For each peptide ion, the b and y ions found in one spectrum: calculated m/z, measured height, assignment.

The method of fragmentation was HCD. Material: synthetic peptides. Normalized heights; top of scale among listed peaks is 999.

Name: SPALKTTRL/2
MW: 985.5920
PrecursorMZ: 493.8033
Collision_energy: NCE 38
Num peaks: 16
132.102 20 y1
185.092 450 b2
256.129 569 b3
288.203 20 y2
309.700 50 y5(2+)
366.242 30 y6(2+)
369.213 50 b4
389.251 70 y3
401.761 110 y7(2+)
428.256 50 b8(2+)
450.287 270 y8(2+)
490.298 529 y4
618.393 999 y5
731.477 749 y6
802.515 719 y7
899.567 50 y8

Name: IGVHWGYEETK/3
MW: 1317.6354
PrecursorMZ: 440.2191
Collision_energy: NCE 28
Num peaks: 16
147.113 60 y1
171.113 20 b2
248.160 170 y2
377.203 30 y3
407.240 20 b4
506.246 40 y4
525.238 500 y8(2+)
574.772 60 y9(2+)
586.772 10 b10(2+)
603.283 999 y10(2+)
669.309 40 y5
726.330 230 y6
813.404 20 b7
912.410 320 y7
942.447 20 b8
1049.469 40 y8

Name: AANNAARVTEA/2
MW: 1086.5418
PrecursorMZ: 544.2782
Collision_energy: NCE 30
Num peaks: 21
143.081 290 b2
219.098 140 y2
257.124 170 b3
320.145 120 y3
335.175 80 b7(2+)
371.167 180 b4
384.709 40 b8(2+)
419.214 40 y4
435.233 100 b9(2+)
442.204 200 b5
473.241 70 y9(2+)
499.754 50 b10(2+)
575.315 230 y5
646.352 999 y6
669.343 180 b7
717.389 599 y7
768.411 230 b8
831.432 460 y8
869.459 340 b9
945.475 400 y9
998.501 50 b10

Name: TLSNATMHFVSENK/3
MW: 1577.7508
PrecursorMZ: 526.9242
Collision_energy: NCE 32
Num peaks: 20
147.113 80 y1
215.139 320 b2
261.156 270 y2
302.171 20 b3
390.198 30 y3
430.717 120 y7(2+)
477.230 240 y4
496.237 60 y8(2+)
546.761 150 y9(2+)
576.299 160 y5
582.279 200 y10(2+)
639.301 130 y11(2+)
682.817 999 y12(2+)
723.367 230 y6
739.359 60 y13(2+)
860.426 290 y7
991.467 140 y8
1003.467 10 b9
1092.514 130 y9
1163.551 40 y10

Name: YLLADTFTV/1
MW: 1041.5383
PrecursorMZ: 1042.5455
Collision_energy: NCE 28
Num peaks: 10
219.134 140 y2
277.155 999 b2
366.202 90 y3
390.239 659 b3
461.276 370 b4
576.303 460 b5
677.350 539 b6
766.398 110 y7
824.419 330 b7
925.467 190 b8

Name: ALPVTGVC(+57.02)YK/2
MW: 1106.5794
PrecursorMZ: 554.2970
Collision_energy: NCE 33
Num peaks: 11
147.113 50 y1
185.128 70 b2
282.181 10 b3
310.176 60 y2
462.236 450 y8(2+)
470.207 160 y3
569.275 40 y4
626.297 180 y5
727.344 999 y6
826.413 270 y7
923.466 310 y8

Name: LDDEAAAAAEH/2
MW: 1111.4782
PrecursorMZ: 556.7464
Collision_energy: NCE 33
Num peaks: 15
156.077 30 y1
229.118 739 b2
344.145 619 b3
356.156 390 y3
427.194 529 y4
473.188 150 b4
498.231 719 y5
500.204 30 y10(2+)
544.225 50 b5
569.268 999 y6
615.262 30 b6
640.305 809 y7
769.348 250 y8
884.374 699 y9
999.401 609 y10

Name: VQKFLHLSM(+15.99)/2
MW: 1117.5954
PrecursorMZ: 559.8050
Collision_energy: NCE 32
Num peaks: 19
166.053 719 y1
228.134 709 b2
252.152 40 b4(2+)
253.085 859 y2
356.229 70 b3
366.169 240 y3
377.224 60 b6(2+)
433.766 40 b7(2+)
446.241 170 y7(2+)
477.282 50 b8(2+)
503.228 619 y4
503.298 130 b4
510.271 140 y8(2+)
753.441 250 b6
763.381 539 y6
866.525 160 b7
891.476 999 y7
953.557 50 b8
1019.534 70 y8

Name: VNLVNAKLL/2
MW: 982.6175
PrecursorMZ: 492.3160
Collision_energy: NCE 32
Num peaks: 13
132.102 70 y1
214.119 999 b2
245.186 70 y2
327.203 430 b3
373.281 180 y3
426.271 20 b4
444.318 100 y4
558.361 320 y5
657.429 290 y6
739.446 20 b7
770.513 180 y7
852.530 30 b8
884.556 120 y8